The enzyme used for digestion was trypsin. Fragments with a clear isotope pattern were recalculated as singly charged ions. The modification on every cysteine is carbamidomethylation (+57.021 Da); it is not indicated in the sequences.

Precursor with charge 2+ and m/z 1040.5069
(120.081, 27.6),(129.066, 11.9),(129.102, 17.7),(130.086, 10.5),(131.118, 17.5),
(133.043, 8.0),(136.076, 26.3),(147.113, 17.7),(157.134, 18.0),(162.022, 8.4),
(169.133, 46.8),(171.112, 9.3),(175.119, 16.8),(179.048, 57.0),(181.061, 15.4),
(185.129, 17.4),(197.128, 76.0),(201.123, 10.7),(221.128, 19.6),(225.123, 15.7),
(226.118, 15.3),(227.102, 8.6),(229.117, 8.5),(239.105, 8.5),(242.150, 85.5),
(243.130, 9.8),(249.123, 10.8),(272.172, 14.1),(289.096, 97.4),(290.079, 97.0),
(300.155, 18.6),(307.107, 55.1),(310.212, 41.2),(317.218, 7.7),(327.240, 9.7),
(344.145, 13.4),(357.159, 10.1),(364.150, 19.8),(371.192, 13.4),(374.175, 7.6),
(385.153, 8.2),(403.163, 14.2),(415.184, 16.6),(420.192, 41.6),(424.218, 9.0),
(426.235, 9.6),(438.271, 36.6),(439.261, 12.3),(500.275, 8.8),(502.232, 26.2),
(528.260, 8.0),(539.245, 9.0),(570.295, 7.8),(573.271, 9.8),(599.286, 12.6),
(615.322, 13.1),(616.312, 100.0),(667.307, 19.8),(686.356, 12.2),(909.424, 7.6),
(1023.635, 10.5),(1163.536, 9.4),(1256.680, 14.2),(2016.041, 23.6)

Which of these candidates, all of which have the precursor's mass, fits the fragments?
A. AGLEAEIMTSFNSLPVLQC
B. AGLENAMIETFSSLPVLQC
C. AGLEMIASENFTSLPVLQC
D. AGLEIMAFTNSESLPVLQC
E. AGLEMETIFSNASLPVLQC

Result: C, AGLEMIASENFTSLPVLQC. Matches (b and y ions) = 7 for A, 7 for B, 11 for C, 9 for D and 8 for E.

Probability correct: 99%
Identified fragments:
| m/z | ion |
|---|---|
| 120.081 | imm. F |
| 129.066 | b2 |
| 133.043 | imm. C(cam) |
| 157.134 | int IA-CO |
| 169.133 | int PV-CO |
| 171.112 | int GL |
| 179.048 | y1 |
| 185.129 | int IA |
| 197.128 | int PV |
| 201.123 | int SL |
| 221.128 | int FT-CO |
| 242.150 | b3 |
| 249.123 | int FT |
| 289.096 | y2-H2O |
| 290.079 | y2-NH3 |
| 300.155 | int GLE |
| 307.107 | y2 |
| 310.212 | int LPV |
| 371.192 | b4 |
| 374.175 | int LEM |
| 403.163 | y3-NH3 |
| 420.192 | y3 |
| 438.271 | int PVLQ |
| 502.232 | b5 |
| 599.286 | y5-NH3 |
| 615.322 | b6 |
| 616.312 | y5 |
| 686.356 | b7 |
| 1163.536 | b11 |